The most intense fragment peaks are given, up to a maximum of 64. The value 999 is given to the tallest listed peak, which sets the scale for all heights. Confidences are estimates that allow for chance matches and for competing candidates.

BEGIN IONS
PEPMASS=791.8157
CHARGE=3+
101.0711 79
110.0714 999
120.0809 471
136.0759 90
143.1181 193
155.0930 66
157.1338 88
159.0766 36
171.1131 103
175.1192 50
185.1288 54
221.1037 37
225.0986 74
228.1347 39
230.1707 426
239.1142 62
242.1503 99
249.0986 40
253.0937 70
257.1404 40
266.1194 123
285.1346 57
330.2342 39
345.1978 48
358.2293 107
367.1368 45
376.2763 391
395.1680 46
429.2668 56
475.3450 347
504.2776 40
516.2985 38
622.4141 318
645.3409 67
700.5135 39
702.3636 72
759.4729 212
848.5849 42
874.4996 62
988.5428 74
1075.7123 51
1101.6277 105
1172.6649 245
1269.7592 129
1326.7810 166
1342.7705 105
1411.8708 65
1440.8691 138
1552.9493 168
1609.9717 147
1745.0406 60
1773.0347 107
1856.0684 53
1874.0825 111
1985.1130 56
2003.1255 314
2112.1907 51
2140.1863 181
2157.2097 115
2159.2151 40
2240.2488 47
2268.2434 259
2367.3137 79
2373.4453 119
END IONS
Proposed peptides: {"[TMT6plex]-DLSTVEALQNLK[TMT6plex]NLK[TMT6plex]": 0.60, "none of these": 0.40}
Annotated peaks:
| m/z | ion |
|---|---|
| 101.0711 | imm Q |
| 230.1707 | whole tag |
| 345.1978 | b1 |
| 376.2763 | y1 |
| 2373.4453 | p |

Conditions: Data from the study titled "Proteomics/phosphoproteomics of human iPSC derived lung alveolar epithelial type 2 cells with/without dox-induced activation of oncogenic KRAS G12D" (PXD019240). Sample origin: Homo sapiens. The proteins had been digested by trypsin. Source instrument: Q Exactive HF-X. Processing: isotope clusters collapsed and converted to charge 1; other peaks left as measured.